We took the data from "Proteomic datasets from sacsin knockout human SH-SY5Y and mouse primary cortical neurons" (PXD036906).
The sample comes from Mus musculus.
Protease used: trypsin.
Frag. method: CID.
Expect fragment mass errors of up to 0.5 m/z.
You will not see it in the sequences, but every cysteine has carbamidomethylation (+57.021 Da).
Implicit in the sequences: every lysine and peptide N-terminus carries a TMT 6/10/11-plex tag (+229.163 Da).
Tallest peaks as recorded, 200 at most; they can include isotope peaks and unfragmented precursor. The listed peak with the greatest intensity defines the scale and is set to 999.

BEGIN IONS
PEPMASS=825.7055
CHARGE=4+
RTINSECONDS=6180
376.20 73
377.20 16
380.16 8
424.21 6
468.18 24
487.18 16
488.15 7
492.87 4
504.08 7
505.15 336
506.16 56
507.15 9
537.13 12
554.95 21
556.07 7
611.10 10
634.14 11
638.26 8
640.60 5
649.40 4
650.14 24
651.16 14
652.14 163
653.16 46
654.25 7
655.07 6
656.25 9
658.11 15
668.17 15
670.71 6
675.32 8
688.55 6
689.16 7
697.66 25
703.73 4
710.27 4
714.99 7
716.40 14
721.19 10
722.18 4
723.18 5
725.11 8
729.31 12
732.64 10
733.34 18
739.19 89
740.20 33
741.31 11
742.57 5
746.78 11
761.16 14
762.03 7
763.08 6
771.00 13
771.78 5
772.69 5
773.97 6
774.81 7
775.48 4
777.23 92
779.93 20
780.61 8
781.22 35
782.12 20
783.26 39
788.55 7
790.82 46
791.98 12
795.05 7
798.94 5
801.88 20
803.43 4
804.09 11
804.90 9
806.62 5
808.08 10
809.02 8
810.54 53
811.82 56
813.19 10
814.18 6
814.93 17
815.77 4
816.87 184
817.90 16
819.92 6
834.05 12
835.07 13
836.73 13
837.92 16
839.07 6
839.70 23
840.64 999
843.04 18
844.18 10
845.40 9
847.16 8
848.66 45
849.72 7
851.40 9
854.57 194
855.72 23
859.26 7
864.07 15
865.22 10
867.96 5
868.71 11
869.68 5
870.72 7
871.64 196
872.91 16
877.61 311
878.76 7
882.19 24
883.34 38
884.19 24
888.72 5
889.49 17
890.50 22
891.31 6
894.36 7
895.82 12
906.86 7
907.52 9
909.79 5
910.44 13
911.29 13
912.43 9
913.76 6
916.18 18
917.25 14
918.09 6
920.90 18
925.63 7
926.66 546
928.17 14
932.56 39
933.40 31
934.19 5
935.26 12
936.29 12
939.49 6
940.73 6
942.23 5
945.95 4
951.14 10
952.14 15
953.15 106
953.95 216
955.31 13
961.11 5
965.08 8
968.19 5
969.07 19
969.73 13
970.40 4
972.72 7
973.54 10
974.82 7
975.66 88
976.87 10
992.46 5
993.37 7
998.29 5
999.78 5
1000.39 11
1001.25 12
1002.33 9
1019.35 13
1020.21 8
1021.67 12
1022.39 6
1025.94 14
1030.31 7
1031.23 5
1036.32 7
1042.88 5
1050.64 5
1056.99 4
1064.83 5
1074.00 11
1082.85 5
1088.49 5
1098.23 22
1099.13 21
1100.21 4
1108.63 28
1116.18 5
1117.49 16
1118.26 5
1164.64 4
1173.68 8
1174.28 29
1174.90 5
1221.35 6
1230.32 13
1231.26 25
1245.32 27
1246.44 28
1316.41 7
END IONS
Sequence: AALAGGTTMIIDHVVPEPGSSLLTSFEK - 0.99
Modified residues: only the fixed ones
Precursor mass error: +1.2 ppm
Explained intensity: 41%
Bonds covered: 9 of 27
Source protein: Dihydropyrimidinase-related protein 1 (Crmp1, P97427)
Taxon: Mus musculus
Residues whose order the peaks leave open: A1-G6, T7-V14, P16-E17, P18-L22, L23-T24
Ion assignments: 840.64 (b15++), 505.15 (y2), 877.61 (y22+++), 953.95 (b17++), 652.14 (y3), 739.19 (y4), 376.20 (y1), 506.16 (y2 isotope), 790.82 (b14++), 653.16 (y3 isotope), 740.20 (y4 isotope), 1174.28 (b22++), 377.20 (y1 isotope)